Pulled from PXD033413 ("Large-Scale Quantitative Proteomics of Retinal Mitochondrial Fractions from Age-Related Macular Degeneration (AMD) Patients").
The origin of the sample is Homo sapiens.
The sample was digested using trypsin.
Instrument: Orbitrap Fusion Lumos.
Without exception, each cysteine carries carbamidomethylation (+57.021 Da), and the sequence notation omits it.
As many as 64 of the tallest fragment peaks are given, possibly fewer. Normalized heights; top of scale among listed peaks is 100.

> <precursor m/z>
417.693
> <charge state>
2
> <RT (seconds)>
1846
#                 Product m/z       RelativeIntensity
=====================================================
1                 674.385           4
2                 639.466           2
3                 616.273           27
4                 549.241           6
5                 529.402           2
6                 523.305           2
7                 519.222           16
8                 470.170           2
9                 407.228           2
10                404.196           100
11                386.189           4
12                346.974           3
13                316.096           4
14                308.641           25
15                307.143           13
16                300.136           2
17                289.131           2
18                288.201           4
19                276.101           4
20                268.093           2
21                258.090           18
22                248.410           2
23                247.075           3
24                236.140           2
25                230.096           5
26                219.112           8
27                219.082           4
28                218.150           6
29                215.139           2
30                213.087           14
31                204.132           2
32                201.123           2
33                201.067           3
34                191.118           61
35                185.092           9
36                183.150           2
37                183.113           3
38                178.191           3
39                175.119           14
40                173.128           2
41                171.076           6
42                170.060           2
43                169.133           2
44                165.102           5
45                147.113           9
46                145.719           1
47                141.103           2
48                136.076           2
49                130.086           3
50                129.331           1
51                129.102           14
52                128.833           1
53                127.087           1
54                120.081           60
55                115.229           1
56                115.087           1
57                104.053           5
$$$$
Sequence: AFPDPCK
P(correct): 98%
Alternatives: none
Calculated monoisotopic mass: 833.3742 Da
Share of listed intensity explained: 76%
Bonds covered: 5 of 6
Protein: Retinoid isomerohydrolase (RPE65, Q16518)
Protein positions: 107-113
Measured neutral mass: 833.371 Da
Termini: one end was not made by the enzyme
Residues the ladder does not order: A1-F2
Peak labels: 120.081 [F immonium]; 129.102 [y1-H2O]; 130.086 [y1-NH3]; 147.113 [y1]; 185.092 [int(PD-CO)]; 191.118 [a2]; 213.087 [int(PD)]; 219.112 [b2]; 230.096 [int(PC-CO)]; 258.090 [int(PC)]; 289.131 [y2-H2O]; 307.143 [y2]; 308.641 [y5++]; 404.196 [y3]; 470.170 [int(PDPC)]; 519.222 [y4]; 616.273 [y5]